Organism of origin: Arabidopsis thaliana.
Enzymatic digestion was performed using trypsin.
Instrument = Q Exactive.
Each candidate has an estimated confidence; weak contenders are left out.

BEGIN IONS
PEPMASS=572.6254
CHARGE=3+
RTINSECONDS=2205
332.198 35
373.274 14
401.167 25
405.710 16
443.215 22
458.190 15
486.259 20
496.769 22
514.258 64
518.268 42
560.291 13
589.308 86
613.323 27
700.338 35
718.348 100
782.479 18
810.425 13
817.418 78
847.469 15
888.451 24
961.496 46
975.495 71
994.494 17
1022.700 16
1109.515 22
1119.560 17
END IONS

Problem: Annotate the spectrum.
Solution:
332.198 y3
518.268 y4
589.308 y5
718.348 y6
817.418 y7
888.451 y8
975.495 y9
443.215 b4
514.258 b5
613.323 b6
700.338 y6-18
486.259 a5
401.167 int(AEEA)

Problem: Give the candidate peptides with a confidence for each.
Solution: LAEEAVQSAVEAWGQK - firm, 99%

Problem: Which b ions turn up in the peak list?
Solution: b4, b5 and b6.

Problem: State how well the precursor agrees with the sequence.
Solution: Referenced to the computed m/z of 572.6248, the error is +1.0 ppm.

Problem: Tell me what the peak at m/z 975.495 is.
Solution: At m/z 975.495 the ion is y9, which denotes the last 9 residues (SAVEAWGQK), charge 1+.